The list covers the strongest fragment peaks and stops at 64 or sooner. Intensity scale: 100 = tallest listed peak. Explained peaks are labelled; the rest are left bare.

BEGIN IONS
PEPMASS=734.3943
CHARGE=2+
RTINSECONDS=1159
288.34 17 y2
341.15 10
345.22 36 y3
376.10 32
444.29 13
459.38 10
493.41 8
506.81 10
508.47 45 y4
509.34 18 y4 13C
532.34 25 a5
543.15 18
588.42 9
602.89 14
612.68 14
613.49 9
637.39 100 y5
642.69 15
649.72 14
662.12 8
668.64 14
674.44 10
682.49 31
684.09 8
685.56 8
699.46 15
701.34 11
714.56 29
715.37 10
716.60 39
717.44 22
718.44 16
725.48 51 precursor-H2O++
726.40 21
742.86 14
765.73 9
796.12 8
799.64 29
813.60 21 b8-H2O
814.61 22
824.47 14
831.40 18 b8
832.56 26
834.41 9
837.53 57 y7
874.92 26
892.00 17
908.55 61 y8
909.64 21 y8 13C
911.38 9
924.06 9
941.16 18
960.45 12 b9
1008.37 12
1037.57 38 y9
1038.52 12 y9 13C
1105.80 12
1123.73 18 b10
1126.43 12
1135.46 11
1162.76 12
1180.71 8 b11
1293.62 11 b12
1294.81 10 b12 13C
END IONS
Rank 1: LGFLEATVEYGLR (prob. 0.99)
Formula: C68H106N16O20 | Explained intensity: 46% | Measured neutral mass: 1466.774 Da | Stretches of unproven order: L1-L4, T7-V8

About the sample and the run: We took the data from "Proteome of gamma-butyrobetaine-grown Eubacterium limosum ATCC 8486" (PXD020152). Sample source (organism): Eubacterium limosum. Experimental condition: strain: ATCC 8486; genome: CP019962.1; material: cells; treatment: gamma-butyrobetaine as growth substrate; dose: 50 mM; medium: defined anaerobic low salt medium. Digestion protease: trypsin. Analysis was carried out on Orbitrap Fusion. The fragment scans are low resolution (about ±0.5 m/z).